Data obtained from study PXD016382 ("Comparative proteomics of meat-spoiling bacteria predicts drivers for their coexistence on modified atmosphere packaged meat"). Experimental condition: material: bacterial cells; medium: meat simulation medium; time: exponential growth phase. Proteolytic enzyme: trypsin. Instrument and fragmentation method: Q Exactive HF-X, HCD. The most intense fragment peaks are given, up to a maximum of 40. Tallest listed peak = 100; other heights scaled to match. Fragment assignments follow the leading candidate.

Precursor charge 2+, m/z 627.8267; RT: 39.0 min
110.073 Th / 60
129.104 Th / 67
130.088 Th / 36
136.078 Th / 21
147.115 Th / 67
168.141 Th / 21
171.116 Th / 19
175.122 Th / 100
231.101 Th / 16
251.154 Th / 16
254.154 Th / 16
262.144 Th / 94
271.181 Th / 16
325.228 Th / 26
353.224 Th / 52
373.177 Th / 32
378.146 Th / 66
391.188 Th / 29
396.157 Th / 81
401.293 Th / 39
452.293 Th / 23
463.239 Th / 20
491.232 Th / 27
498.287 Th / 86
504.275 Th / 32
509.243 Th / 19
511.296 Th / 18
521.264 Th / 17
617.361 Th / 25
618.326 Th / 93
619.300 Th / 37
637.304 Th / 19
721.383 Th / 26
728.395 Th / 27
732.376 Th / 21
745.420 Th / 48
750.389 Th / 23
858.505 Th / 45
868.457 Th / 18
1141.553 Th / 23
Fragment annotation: 147.12: y1, 521.26: y5, 721.38: y7, 868.46: y8, 1141.55: y11, 171.12: b2, 129.10: y1-H2O, 130.09: y1-NH3
Likeliest peptide: IGDTFTVASSEK
Posterior probability: 0.99
Modifications: none; Explained intensity: 18%; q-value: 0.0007; Source protein: Putative hemin transport system permease protein HrtB (BTBSAS_210012, A0A1D2KDE2); Position in protein: 146-157; Taxon: Brochothrix thermosphacta; Order not fixed by the main ion series: D3-T4, T6-V7, A8-E11
Likely interfering peptide: EEHIQLLEDK, 2+, precursor 627.33. Ions: 262.14: y2, 391.19: y3, 396.16: b3, 504.28: y4, 509.24: b4, 617.36: y5, 637.30: b5, 745.42: y6, 750.39: b6, 858.51: y7